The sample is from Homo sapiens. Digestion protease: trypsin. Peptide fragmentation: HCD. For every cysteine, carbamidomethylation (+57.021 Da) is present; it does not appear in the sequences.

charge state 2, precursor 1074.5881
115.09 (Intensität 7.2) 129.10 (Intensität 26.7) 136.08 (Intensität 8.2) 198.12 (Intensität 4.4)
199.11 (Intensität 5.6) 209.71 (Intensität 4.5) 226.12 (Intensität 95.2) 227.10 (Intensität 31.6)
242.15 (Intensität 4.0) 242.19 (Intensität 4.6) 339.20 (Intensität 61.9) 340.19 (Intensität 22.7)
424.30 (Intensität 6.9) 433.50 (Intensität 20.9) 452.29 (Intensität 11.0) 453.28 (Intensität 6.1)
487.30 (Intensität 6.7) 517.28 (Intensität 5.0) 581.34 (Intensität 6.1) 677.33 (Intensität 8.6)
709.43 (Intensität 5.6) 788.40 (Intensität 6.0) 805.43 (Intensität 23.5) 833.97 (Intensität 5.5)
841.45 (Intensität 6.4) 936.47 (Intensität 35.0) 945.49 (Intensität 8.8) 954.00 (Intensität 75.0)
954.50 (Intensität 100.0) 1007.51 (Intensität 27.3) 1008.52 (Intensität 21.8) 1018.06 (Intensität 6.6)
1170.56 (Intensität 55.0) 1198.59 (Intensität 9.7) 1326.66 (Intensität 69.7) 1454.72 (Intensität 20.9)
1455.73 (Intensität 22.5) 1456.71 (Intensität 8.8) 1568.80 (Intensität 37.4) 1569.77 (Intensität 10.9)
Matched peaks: y1-H2O+ at 129.10 | imm. Y at 136.08 | internal-PQ-CO at 198.12 | internal-PQ at 226.12 | internal-QL at 242.15 | b2+ at 242.19 | internal-PQL at 339.20 | internal-PQLL at 452.29 | y4+ at 487.30 | y7-NH3+ at 788.40 | y7+ at 805.43 | y15++ at 841.45 | y8+ at 936.47 | y17-NH3++ at 945.49 | y17++ at 954.00 | y17++ isotope at 954.50 | y9+ at 1007.51 | y18++ at 1018.06 | y10+ at 1170.56 | y12+ at 1326.66 | y13+ at 1455.73 | y14+ at 1568.80
Sequence: LKPQLLQ(+0.98)GVYAMGFNRPSK (confidence 0.65) / LKPQ(+0.98)LLQGVYAMGFNRPSK (confidence 0.35)
These differ only in where the modification sits.
Measured neutral mass: 2147.162 Da